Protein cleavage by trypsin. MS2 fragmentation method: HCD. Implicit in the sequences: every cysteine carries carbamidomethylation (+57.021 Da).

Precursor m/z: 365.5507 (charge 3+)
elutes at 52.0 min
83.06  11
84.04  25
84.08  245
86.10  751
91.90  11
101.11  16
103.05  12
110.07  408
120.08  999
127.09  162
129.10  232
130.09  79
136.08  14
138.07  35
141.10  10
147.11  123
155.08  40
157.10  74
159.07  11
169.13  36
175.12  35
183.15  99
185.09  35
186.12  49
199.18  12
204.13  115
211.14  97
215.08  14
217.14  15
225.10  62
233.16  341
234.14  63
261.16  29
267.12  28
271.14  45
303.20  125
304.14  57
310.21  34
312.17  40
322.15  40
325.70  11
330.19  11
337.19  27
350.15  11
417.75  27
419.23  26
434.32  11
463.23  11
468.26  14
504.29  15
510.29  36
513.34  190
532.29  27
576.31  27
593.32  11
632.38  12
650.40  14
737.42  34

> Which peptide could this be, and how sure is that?
FLPSHPIVGK
Certainty: 99%

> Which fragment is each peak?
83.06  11 [none]
84.04  25 [none]
84.08  245 [immonium K-17]
86.10  751 [immonium L/I]
91.90  11 [none]
101.11  16 [immonium K]
103.05  12 [none]
110.07  408 [immonium H]
120.08  999 [immonium F]
127.09  162 [none]
129.10  232 [y1-18]
130.09  79 [y1-17]
136.08  14 [none]
138.07  35 [none]
141.10  10 [none]
147.11  123 [y1]
155.08  40 [none]
157.10  74 [VG internal]
159.07  11 [none]
169.13  36 [none]
175.12  35 [none]
183.15  99 [LP-28 internal]
185.09  35 [PS internal]
186.12  49 [y2-18]
199.18  12 [none]
204.13  115 [y2]
211.14  97 [LP internal]
215.08  14 [none]
217.14  15 [none]
225.10  62 [SH internal]
233.16  341 [a2]
234.14  63 [none]
261.16  29 [b2]
267.12  28 [none]
271.14  45 [none]
303.20  125 [y3]
304.14  57 [PSH-18 internal]
310.21  34 [PIV internal]
312.17  40 [none]
322.15  40 [PSH internal]
325.70  11 [y6^2]
330.19  11 [none]
337.19  27 [none]
350.15  11 [none]
417.75  27 [y8^2]
419.23  26 [none]
434.32  11 [none]
463.23  11 [none]
468.26  14 [none]
504.29  15 [none]
510.29  36 [none]
513.34  190 [y5]
532.29  27 [PSHPI internal]
576.31  27 [none]
593.32  11 [none]
632.38  12 [none]
650.40  14 [y6]
737.42  34 [y7]

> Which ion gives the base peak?
At m/z 120.08 the ion is immonium F, which denotes the immonium ion of phenylalanine.

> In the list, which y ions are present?
y1, y2, y3, y5, y6, y7 and y8.

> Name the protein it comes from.
Serine/threonine-protein kinase Nek4 (NEK4, P51957), residues 567 to 576.

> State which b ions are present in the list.
b2.